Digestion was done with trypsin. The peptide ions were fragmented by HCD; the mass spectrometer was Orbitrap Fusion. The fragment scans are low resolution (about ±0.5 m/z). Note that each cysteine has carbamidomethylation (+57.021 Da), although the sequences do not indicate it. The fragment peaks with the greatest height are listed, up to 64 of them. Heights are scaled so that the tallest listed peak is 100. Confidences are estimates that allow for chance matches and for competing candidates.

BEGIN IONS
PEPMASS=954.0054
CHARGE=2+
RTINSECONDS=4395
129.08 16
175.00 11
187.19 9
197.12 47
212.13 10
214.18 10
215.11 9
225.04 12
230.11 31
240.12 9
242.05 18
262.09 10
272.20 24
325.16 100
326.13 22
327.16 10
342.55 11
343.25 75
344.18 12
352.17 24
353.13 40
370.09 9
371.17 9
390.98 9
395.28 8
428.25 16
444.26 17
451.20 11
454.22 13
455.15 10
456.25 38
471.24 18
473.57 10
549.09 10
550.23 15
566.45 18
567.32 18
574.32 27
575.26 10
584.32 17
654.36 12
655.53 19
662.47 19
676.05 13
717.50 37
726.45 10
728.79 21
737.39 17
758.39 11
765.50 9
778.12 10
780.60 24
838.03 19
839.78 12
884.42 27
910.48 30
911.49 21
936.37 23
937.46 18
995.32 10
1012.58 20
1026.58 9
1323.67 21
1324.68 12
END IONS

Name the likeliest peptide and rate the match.
LTQIQPTLQFYSTNPR
P(correct): 99%

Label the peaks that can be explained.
[(175.00, "y1"), (187.19, "a2"), (197.12, "b2-H2O"), (215.11, "b2"), (272.20, "y2"), (325.16, "b3-H2O"), (343.25, "b3"), (428.25, "a4"), (456.25, "b4"), (574.32, "y5"), (575.26, "y5 13C"), (584.32, "b5"), (662.47, "y11²⁺"), (717.50, "y12-H2O²⁺"), (726.45, "y12²⁺"), (737.39, "y6"), (765.50, "b7-NH3"), (884.42, "y7"), (1012.58, "y8"), (1323.67, "y11"), (1324.68, "y11 13C")]